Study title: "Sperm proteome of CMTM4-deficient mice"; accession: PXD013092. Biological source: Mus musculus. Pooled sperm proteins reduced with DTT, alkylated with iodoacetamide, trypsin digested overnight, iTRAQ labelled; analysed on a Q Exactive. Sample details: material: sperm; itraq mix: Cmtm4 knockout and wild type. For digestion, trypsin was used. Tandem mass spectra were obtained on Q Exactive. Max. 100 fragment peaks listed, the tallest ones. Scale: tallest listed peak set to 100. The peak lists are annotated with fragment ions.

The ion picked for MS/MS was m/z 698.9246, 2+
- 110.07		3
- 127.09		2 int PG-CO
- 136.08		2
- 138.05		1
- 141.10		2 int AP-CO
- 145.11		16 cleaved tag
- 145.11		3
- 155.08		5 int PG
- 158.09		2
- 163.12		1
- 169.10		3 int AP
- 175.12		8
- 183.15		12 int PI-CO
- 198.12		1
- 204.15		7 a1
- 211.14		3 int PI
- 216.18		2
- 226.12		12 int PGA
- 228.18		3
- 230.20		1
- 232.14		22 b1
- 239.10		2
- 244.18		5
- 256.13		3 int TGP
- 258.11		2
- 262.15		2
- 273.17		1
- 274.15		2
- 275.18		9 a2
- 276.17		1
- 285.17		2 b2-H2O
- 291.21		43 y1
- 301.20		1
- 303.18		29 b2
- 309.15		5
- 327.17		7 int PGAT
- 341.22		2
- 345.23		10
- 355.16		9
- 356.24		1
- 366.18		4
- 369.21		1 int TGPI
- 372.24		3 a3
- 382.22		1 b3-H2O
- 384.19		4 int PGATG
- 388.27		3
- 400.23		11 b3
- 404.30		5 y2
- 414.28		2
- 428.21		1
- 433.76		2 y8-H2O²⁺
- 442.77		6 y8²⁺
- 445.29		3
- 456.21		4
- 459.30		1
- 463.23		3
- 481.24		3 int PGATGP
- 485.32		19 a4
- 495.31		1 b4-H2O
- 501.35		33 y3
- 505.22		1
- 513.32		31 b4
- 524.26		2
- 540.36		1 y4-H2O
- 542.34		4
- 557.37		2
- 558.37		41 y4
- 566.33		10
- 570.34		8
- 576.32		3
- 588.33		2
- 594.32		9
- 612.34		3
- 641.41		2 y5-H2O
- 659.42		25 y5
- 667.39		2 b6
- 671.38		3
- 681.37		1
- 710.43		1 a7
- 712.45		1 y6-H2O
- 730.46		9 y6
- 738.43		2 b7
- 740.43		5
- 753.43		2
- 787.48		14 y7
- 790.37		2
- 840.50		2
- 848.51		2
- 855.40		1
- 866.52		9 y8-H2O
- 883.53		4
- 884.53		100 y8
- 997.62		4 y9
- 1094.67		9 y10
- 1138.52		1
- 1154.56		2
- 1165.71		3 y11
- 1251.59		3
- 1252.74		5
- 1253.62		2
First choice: [iTRAQ4plex]-SAPIPGATGPIK[iTRAQ4plex], near certain
Mods: an iTRAQ 4-plex tag on the N-terminus and an iTRAQ 4-plex tag on K12
Theoretical neutral mass: 1395.8329 Da
Share of listed intensity explained: 75%
Backbone bonds with an ion: 11 of 11
Peptide ends: one end was not made by the enzyme
Order taken from the database: none